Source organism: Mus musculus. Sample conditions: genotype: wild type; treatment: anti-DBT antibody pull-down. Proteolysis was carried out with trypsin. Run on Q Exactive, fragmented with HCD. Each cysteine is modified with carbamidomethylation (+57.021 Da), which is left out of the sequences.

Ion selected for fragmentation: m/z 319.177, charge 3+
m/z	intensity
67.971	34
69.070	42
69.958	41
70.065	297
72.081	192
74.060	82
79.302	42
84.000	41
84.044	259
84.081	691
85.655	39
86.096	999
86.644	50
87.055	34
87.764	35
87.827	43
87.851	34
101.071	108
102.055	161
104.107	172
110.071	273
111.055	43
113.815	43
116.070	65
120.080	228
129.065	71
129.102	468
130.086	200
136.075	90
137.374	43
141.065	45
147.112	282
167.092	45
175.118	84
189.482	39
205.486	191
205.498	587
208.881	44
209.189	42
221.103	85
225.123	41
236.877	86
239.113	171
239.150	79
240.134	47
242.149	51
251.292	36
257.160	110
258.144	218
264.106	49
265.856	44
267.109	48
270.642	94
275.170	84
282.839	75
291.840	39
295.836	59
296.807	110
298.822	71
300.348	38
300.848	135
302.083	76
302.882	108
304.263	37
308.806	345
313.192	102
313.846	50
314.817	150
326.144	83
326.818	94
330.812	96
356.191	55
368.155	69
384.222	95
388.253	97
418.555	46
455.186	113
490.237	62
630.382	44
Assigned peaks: y1 = 147.112; y1++ = 74.060; y2 = 275.170; y3 = 388.253; y5 = 630.382; y6++ = 384.222; b3 = 326.144; b4 = 455.186; y1-H2O = 129.102; y1-NH3 = 130.086; y2-H2O = 257.160; y2-NH3 = 258.144; internal THE = 368.155; immonium E-H2O = 84.044; immonium K-NH3 = 84.081; immonium L/I = 86.096; immonium Q = 101.071; immonium E = 102.055; immonium H = 110.071
First choice: STHEILQK (0.99)
PTMs: none
Calculated monoisotopic mass: 954.5134 Da
Matched intensity: 45%
Protein match: Phosphorylase b kinase regulatory subunit beta (Phkb, Q7TSH2)
Organism: Mus musculus
Order taken from the database: S1-T2